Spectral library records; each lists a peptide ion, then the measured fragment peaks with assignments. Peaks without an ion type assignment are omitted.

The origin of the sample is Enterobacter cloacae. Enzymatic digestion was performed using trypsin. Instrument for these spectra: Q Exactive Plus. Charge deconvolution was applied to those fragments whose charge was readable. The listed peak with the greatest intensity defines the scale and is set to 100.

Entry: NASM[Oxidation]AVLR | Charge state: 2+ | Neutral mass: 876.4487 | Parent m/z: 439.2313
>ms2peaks
[72.082:38] <V immonium>
[86.097:92] <L/I immonium>
[87.056:21] <a(1)>
[104.054:11] <M immonium>
[158.093:98] <a(2)>
[169.061:3] <b(2)-NH3>
[175.120:37] <y(1)>
[186.088:36] <b(2)>
[255.110:6] <b(3)-H2O>
[271.178:8] <y(2)-NH3>
[288.203:17] <y(2)>
[303.178:4] <y(5)^2>
[373.208:5] <y(7)-H2O^2>
[387.273:13] <y(3)>
[458.310:56] <y(4)>
[541.347:23] <y(5)-CH4SO>
[605.348:29] <y(5)>
[628.379:100] <y(6)-CH4SO>
[674.366:5] <y(6)-H2O>
[692.378:82] <y(6)>
[699.413:6] <y(7)-CH4SO>
[763.411:4] <y(7)>
Chance of being right: 0.99